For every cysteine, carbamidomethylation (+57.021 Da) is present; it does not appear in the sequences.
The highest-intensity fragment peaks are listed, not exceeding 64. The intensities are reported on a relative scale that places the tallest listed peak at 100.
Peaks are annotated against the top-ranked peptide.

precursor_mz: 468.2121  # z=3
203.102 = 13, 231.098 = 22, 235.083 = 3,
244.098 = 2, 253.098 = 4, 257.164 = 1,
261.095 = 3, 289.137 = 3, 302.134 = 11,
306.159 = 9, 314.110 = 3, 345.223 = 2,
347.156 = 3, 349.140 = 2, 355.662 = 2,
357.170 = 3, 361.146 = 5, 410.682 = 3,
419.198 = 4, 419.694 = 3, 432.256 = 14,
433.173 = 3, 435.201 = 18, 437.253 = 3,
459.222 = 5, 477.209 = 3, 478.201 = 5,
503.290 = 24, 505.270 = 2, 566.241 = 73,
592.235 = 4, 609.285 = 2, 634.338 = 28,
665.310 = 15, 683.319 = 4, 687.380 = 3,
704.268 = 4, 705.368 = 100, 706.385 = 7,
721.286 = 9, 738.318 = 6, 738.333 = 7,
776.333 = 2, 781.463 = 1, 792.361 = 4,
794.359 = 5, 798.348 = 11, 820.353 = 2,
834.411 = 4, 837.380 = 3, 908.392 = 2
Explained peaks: y2 +MR at 306.159, y3 +E at 435.201, y4 +M at 566.241, y5 +V at 665.310, y6 +E at 794.359, y7 +N at 908.392, b5 at 609.285, b6 +E at 738.318, b7 +V at 837.380, b7++ at 419.198, y2-NH3 at 289.137, y6-H2O at 776.333, b4-NH3 at 478.201, b6-NH3 at 721.286, b6-NH3++ at 361.146, b7-NH3 at 820.353, b7-NH3++ at 410.682
Plausible peptides:
- KNHDNEVMEMR [0.99]
Chemical formula: C55H91N19O20S2
Calculated monoisotopic mass: 1401.6129 Da
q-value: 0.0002
Measured neutral mass: 1401.614 Da
Residues the ladder does not order: K1-D4, M10-R11

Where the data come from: The sample originates from Oncorhynchus mykiss. Recorded for this sample: material: posterior intestinal mucosa; treatment: Yersinia ruckeri biotype 2 (A7959-11) bath exposure; time: 3 days post exposure; extract: FASP tryptic digest. The peptides come from proteins digested with trypsin. Instrument used: TripleTOF 5600.